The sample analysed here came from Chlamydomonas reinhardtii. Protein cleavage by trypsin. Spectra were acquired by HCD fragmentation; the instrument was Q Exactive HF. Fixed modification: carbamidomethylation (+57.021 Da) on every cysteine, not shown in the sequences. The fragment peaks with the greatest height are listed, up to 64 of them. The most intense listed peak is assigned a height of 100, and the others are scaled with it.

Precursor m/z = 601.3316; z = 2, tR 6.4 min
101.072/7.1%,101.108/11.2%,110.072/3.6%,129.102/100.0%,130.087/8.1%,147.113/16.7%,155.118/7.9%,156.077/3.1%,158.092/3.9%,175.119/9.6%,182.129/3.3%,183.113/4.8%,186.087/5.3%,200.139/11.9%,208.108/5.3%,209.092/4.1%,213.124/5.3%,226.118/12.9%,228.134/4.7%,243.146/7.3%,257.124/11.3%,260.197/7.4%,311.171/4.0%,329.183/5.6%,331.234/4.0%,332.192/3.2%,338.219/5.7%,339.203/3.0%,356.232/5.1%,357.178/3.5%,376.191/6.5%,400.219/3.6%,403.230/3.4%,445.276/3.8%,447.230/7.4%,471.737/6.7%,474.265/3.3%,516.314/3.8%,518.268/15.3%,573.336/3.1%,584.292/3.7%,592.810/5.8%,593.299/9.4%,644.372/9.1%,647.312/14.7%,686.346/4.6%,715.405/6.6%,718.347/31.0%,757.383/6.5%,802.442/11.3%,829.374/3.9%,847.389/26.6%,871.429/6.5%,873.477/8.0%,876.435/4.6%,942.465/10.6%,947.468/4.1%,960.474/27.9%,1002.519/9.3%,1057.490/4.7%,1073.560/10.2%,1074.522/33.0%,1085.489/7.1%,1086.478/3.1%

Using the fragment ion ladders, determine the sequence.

Neutral precursor mass: 1200.649 Da, from m/z 601.3316 at charge 2+.

y ladder (C-terminus first), start = water + proton (19.018):
y1 147.113: +128.095 = K
y2 260.197: +113.084 = L/I
y3 331.234: +71.037 = A
y4 445.276: +114.042 = N
y5 516.314: +71.038 = A
y? 644.372: +128.058 = perhaps Q, or A + G (order unknown)
y? 715.405: +71.033 = A
y? 802.442: +87.037 = S
y? 873.477: +71.035 = A
y? 1002.519: +129.042 = E
y? 1073.560: +71.041 = A
Last y ion to whole peptide (MH+): 128.10 = K

b series from the N-terminal end, starting value H+ (1.007):
b2 200.139: +199.132 = perhaps A + K (order unknown)
b3 329.183: +129.044 = E
b4 400.219: +71.036 = A
b? 686.346: +286.127 = a stretch that the mass alone does not identify
b? 757.383: +71.037 = A
b? 871.429: +114.046 = N
b? 942.465: +71.036 = A
The gap from the last b ion to the whole peptide (MH+, less water) is 241.18, which corresponds to perhaps K + L/I (order unknown)

The steps fix KAEASA[128.058 Da]ANALK, where a mass stands for residues that they leave open. Leu and Ile weigh the same, so both are written L.

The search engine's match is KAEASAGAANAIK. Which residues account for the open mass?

128.058: GA, 128.059 by calculation
The whole peptide comes to 1200.646 Da, against 1200.649 measured.

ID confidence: near certain
Fragment assignments: y1-H2O+ = 129.102; y1+ = 147.113; b2+ = 200.139; internal AAN = 257.124; y9+ = 802.442; a1+ = 101.108; b11+ = 942.465; y12+ = 1073.560; y11+ = 1002.519; y7+ = 644.372; y1-NH3+ = 130.087; y10+ = 873.477; y2+ = 260.197; b11++ = 471.737; y8+ = 715.405; b9+ = 757.383; b10+ = 871.429; b3+ = 329.183; b2-NH3+ = 183.113; b8+ = 686.346; b3-H2O+ = 311.171; y3+ = 331.234; y5+ = 516.314; y4+ = 445.276; b4+ = 400.219; b2-H2O+ = 182.129
Further peaks fit a co-eluting peptide: KNLEAEAAGSGR [z=2] - y1+ = 175.119; b2+ = 243.146; b3+ = 356.232; y4+ = 376.191; y5+ = 447.230; y6+ = 518.268; y7+ = 647.312; y8+ = 718.347; y9+ = 847.389; y10+ = 960.474; y11+ = 1074.522